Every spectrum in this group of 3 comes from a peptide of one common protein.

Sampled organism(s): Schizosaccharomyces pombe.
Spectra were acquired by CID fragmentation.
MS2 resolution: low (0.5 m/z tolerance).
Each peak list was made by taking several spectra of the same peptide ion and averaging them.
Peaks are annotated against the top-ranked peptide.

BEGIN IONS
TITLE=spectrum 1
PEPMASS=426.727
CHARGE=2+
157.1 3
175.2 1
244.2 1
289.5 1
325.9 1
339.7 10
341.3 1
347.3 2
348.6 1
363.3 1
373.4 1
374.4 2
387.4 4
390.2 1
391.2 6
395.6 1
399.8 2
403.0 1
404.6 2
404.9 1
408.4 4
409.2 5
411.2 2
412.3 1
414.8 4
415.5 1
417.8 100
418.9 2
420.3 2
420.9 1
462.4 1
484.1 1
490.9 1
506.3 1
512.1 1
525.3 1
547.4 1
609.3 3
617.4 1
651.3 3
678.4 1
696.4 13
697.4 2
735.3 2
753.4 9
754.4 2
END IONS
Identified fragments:
157.1: b2
339.7: y6-18^2
391.2: b4
417.8: p-18^2
609.3: y5
696.4: y6
697.4: y6 isotope
753.4: y7
754.4: y7 isotope
Proposed peptide: VGSFDTVK
Estimated probability: 98%

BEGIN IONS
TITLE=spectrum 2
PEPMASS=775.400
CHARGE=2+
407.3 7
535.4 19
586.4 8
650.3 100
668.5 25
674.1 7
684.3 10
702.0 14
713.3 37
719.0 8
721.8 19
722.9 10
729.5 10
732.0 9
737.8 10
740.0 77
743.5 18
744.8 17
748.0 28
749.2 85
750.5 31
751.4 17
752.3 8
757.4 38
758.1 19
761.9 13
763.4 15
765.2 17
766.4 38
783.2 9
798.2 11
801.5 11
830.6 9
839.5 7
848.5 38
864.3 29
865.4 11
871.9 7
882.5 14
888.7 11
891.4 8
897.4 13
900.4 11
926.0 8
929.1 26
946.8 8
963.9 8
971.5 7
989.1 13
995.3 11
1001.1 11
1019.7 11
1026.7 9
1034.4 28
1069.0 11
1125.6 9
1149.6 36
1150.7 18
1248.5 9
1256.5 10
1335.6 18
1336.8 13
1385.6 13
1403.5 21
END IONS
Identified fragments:
407.3: y3
535.4: y4
650.3: y5
668.5: y11^2
684.3: b6-18
749.2: y6
766.4: p-18^2
801.5: b7
848.5: y7
882.5: b8-18
900.4: b8
1034.4: y8
1125.6: b10-18
1149.6: y9
1150.7: y9 isotope
1248.5: y10
1256.5: b11
1335.6: y11
1385.6: b12-18
1403.5: b12
Proposed peptide: TLSVDWVVDQLM(ox)K
Estimated probability: 99%

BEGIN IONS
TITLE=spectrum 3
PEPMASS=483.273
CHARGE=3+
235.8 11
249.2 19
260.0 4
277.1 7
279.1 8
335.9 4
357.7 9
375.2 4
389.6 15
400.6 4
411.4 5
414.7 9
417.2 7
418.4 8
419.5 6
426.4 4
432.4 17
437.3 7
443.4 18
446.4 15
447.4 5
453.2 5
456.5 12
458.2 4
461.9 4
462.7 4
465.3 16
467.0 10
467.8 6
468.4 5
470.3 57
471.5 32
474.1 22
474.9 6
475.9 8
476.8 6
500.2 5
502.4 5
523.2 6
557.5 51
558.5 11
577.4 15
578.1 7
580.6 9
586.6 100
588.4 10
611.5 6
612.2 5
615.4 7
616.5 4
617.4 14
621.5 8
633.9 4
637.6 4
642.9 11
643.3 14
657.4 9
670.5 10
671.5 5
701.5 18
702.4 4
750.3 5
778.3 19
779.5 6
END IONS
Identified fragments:
235.8: y4^2
249.2: a2
277.1: b2
335.9: y6^2
389.6: b6^2
446.4: b7^2
470.3: y4
557.5: y5
558.5: y5 isotope
586.6: y10^2
670.5: y6
671.5: y6 isotope
778.3: b6
Proposed peptide: YLKEEDLSPILK
Estimated probability: 99%

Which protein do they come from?
Signal recognition particle receptor subunit alpha homolog (srp101, O43032).

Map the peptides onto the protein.
YLKEEDLSPILK (255-266), VGSFDTVK (298-305), TLSVDWVVDQLMK (535-547).

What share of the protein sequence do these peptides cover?
A total of 33 of 547 residues (6%).